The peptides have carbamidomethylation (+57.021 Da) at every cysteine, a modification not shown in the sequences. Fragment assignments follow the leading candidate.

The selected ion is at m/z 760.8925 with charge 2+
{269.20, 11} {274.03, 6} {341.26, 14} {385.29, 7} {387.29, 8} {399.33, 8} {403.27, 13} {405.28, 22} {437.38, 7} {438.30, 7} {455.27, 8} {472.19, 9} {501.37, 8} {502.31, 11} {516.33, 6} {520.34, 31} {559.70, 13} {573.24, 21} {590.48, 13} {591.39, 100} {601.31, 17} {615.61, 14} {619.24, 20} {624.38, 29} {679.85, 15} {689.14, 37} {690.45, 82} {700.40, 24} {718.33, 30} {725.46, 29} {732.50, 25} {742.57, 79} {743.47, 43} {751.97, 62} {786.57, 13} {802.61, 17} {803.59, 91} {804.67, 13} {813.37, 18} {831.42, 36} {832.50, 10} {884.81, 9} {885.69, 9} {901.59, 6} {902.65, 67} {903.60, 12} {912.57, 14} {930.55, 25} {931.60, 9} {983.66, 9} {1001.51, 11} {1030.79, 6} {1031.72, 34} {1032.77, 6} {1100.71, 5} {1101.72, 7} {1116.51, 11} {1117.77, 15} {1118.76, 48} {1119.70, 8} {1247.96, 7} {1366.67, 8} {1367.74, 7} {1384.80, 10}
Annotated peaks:
269.20 y2 +NK[Label:13C(6)15N(2)]
405.28 y3 +K[Label:13C(6)15N(2)]
520.34 y4 +D
591.39 y5 +A
690.45 y6 +V
803.59 y7 +L
902.65 y8 +V
1031.72 y9 +E
516.33 y9 2+
1118.76 y10 +S
624.38 y11 2+ +E
689.14 y12 2+ +E
274.03 b3 +SGE
403.27 b4 +E
619.24 b6 +SE
718.33 b7 +V
831.42 b8 +L
930.55 b9 +V
1001.51 b10 +A
1116.51 b11 +D
1366.67 b13 +K[Label:13C(6)15N(2)]N
387.29 y3-H2O
502.31 y4-H2O
786.57 y7-NH3
1100.71 y10-H2O
1101.72 y10-NH3
385.29 b4-H2O
472.19 b5-H2O
601.31 b6-H2O
700.40 b7-H2O
813.37 b8-H2O
751.97 precursor-H2O 2+
804.67 y7 M+1
832.50 b8 M+1
903.60 y8 M+1
931.60 b9 M+1
1032.77 y9 M+1
1119.70 y10 M+1
1367.74 b13 M+1
ID: SGEESEVLVADK[Label:13C(6)15N(2)]NK[Label:13C(6)15N(2)] (confident, 99%)
Modifications: a heavy SILAC label on K12 and a heavy SILAC label on K14 | Chemical formula: C50[13C]12H105N13[15N]4O26 | Share of listed intensity explained: 70% | Bonds covered: 12 of 13 | Taxon: Staphylococcus aureus | Neutral mass: 1519.770 Da | Order not shown by the fragments: S1-G2

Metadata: The sample analysed here came from Staphylococcus aureus subsp. aureus str. Newman. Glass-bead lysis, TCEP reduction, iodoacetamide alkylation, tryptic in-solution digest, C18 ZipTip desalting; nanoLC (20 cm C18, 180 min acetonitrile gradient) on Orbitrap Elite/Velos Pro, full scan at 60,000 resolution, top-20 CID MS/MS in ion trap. Digestion was done with trypsin. The fragment scans are low resolution (about ±0.5 m/z).